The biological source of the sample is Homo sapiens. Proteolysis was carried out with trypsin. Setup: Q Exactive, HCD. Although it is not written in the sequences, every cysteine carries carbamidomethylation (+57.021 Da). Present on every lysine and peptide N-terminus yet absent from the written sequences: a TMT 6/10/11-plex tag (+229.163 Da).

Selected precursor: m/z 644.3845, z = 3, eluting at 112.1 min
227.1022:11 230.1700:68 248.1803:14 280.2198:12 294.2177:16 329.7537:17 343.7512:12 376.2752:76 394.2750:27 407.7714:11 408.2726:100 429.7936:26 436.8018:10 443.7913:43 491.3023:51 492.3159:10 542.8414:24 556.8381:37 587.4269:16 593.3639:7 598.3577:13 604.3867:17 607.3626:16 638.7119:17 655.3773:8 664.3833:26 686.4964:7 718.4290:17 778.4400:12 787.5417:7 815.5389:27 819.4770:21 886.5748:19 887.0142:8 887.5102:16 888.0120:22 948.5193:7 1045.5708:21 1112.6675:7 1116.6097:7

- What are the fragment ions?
  y1 +K (376.2752), y2 +D (491.3023), y3 +I (604.3867), y4 +N (718.4290), y5 +T (819.4770), y6 +E (948.5193), y7 +P (1045.5708), y8 +A (1116.6097), b1 +K (587.4269), b1(2+) (294.2177), b2 +V (686.4964), b2(2+) (343.7512), b3 +E (815.5389), b3(2+) (408.2726), b4 +A (886.5748), b4(2+) (443.7913), b5(2+) +P (492.3159), b6 +E (1112.6675), b6(2+) (556.8381), b7(2+) +T (607.3626), b8(2+) +N (664.3833), b10(2+) +ID (778.4400), b7-H2O(2+) (598.3577), b8-H2O(2+) (655.3773), a3 (787.5417), p-NH3(3+) (638.7119), int(PE) (227.1022), cleaved tag (230.1700)

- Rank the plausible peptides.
  KVEAPETNIDK (0.99)

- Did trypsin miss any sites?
  1, namely after K1.

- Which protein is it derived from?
  Zinc finger CCCH domain-containing protein 11A (ZC3H11A, O75152), residues 310 to 320.

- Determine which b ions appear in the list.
  b1, b2, b3, b4, b5, b6, b7, b8 and b10.

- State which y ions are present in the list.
  y1, y2, y3, y4, y5, y6, y7 and y8.